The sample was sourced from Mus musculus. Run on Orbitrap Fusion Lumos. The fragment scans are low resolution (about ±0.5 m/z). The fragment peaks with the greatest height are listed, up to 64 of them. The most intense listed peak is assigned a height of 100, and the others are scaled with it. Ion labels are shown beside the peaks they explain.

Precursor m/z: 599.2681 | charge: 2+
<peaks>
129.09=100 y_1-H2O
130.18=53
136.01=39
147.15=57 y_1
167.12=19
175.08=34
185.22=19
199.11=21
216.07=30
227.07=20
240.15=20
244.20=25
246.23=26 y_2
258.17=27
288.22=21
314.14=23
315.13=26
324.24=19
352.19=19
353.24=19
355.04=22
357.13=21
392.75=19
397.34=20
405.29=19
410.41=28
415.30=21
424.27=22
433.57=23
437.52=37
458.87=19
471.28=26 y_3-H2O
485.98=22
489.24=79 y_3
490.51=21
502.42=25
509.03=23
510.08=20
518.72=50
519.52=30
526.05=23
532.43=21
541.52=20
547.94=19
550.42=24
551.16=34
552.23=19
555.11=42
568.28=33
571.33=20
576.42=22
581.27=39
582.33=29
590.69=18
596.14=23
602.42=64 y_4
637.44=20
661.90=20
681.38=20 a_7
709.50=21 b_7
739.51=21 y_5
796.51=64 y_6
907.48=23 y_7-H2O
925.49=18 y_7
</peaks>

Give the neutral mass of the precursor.
Applying (m/z − 1.00728) × 2 yields 1196.522 Da.

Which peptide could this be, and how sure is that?
GSQEGHIY[+79.9663]VK
Match probability: 99%

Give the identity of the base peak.
The peak at m/z 129.09 is y_1-H2O: the last residue (K), charge 1+ after loss of water.

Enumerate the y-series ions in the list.
y1, y2, y3, y4, y5, y6 and y7.

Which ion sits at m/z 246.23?
The peak at m/z 246.23 is y_2: the last 2 residues (VK), charge 1+.

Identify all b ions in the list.
b7.